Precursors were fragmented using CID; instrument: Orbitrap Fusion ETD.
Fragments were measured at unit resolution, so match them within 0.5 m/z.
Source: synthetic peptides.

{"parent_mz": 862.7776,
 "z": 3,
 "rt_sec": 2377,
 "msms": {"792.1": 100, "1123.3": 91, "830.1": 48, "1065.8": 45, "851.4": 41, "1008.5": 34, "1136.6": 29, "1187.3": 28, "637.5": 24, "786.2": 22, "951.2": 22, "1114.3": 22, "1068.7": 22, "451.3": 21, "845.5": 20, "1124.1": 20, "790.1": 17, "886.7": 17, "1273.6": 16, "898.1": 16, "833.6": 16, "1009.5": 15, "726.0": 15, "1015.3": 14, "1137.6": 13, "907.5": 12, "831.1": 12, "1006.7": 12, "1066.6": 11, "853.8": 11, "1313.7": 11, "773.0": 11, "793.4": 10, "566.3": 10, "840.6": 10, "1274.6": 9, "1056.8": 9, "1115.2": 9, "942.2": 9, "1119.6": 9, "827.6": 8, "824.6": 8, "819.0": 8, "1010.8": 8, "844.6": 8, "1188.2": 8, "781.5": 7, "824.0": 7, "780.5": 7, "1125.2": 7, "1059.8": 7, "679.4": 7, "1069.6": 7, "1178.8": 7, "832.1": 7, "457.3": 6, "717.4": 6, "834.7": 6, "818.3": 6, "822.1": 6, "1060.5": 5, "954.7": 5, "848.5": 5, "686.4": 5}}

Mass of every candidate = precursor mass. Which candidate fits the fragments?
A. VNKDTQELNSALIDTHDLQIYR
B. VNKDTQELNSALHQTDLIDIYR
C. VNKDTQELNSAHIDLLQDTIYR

B

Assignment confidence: near certain
Peak identities: y3 451.3, y4 566.3, y5 679.4, y7 907.5, y8 1008.5, y9 1136.6, y10 1273.6, y10++ 637.5, y13++ 773.0, y14++ 830.1, y15++ 886.7, y16++ 951.2, y17++ 1015.3, y18++ 1065.8, y19++ 1123.3, y20++ 1187.3, y20+++ 792.1, b4 457.3, b6 686.4, b12 1313.7, b13++ 726.0, b14++ 790.1, b15++ 840.6, b16++ 898.1, b17++ 954.7, b19++ 1068.7, y9-NH3 1119.6, y16-H2O++ 942.2, y8 isotope 1009.5, y9 isotope 1137.6, y10 isotope 1274.6